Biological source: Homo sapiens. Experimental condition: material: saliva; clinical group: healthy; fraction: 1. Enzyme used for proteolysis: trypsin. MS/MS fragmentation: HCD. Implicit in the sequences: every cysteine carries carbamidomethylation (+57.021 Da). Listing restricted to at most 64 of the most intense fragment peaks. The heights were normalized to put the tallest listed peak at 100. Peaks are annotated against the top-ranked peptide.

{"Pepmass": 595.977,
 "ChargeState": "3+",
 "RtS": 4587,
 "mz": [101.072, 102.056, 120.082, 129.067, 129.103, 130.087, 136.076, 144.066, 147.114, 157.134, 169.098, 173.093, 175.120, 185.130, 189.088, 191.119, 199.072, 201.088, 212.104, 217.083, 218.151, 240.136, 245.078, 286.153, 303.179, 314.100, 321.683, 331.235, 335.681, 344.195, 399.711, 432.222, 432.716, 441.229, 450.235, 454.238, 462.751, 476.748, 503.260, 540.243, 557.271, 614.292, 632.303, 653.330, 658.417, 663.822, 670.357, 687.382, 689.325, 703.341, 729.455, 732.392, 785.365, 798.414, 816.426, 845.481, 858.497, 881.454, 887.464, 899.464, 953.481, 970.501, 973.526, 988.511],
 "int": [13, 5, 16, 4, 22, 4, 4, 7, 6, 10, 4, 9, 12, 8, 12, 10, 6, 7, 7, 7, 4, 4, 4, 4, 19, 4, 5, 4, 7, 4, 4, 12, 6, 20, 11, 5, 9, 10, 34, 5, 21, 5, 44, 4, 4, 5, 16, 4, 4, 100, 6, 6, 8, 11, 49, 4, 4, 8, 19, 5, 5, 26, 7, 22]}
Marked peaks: 101.072 imm. Q, 102.056 imm. E, 120.082 b2-18(2+), 157.134 int. AI-28, 173.093 int. TA, 175.120 y1, 185.130 int. AI, 201.088 int. AE, 240.136 b2-17, 286.153 y2-17, 303.179 y2, 335.681 b6(2+), 344.195 a3, 399.711 b7(2+), 432.222 y3, 441.229 b8-18(2+), 450.235 b8(2+), 476.748 b9-18(2+), 503.260 y4, 540.243 b5-17, 557.271 b5, 614.292 y5-18, 632.303 y5, 653.330 b6-17, 670.357 b6, 703.341 y6, 798.414 b7, 816.426 y7, 881.454 b8-18, 887.464 y8, 899.464 b8, 953.481 b9-17, 970.501 b9, 988.511 y9
Proposed peptides:
  KQN(deam)ANLQTAIAEAEQR (uncertain)
  KQ(deam)NANLQTAIAEAEQR (outside chance)
  KQNAN(deam)LQTAIAEAEQR (outside chance)
These differ only in where the modification sits.
Protein: Keratin, type II cytoskeletal 2 oral (KRT76, Q01546)
Neutral mass: 1784.909 Da